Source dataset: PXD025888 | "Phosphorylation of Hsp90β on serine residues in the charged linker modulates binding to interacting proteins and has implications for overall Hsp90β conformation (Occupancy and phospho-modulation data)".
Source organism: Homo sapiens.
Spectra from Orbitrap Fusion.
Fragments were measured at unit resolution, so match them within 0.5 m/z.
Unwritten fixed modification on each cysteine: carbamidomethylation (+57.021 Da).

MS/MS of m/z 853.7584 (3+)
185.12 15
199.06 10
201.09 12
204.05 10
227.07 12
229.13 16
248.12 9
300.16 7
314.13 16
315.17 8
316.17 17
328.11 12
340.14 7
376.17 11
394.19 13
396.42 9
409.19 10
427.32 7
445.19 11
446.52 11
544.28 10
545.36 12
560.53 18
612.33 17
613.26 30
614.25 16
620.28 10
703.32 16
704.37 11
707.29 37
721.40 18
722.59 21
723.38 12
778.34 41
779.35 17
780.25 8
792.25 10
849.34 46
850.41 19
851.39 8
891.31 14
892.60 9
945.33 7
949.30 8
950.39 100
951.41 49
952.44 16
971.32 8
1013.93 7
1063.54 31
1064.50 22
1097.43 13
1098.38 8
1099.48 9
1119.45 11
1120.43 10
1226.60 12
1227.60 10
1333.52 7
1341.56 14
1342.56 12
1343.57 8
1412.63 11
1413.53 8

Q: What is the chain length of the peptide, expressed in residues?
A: The peptide is 22 residues long.

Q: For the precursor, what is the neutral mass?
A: Neutral mass = 3 × (m/z − 1.00728) = 2558.253 Da.

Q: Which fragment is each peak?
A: 185.12 (y(1) +R[+10.0083]), 316.17 (y(2) +M), 445.19 (y(3) +E), 544.28 (y(4) +V), 707.29 (y(5) +Y), 778.34 (y(6) +A), 849.34 (y(7) +A), 950.39 (y(8) +T), 1063.54 (y(9) +I), 1226.60 (y(10) +Y), 1341.56 (y(11) +D), 1412.63 (y(12) +A), 394.19 (b(3) +EK[+8.0142]Q), 721.40 (b(6) +PMV), 1333.52 (b(12)), 891.31 (b(16)(2+)), 427.32 (y(3)-H2O), 248.12 (b(2)-H2O), 376.17 (b(3)-H2O), 703.32 (b(6)-H2O), 779.35 (y(6) 13C), 850.41 (y(7) 13C), 951.41 (y(8) 13C), 1064.50 (y(9) 13C), 1227.60 (y(10) 13C), 1342.56 (y(11) 13C), 1413.53 (y(12) 13C)

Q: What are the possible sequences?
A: EK[+8.0142]QPMVPESLADYITAAYVEMR[+10.0083] (99%)

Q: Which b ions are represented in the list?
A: b3, b6, b12 and b16.

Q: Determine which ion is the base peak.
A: Peak at m/z 950.39, assigned y(8): the last 8 residues (TAAYVEMR), charge 1+.

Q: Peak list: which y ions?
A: y1, y2, y3, y4, y5, y6, y7, y8, y9, y10, y11 and y12.

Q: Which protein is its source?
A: DNA replication licensing factor MCM7 (MCM7, P33993), residues 568 to 589.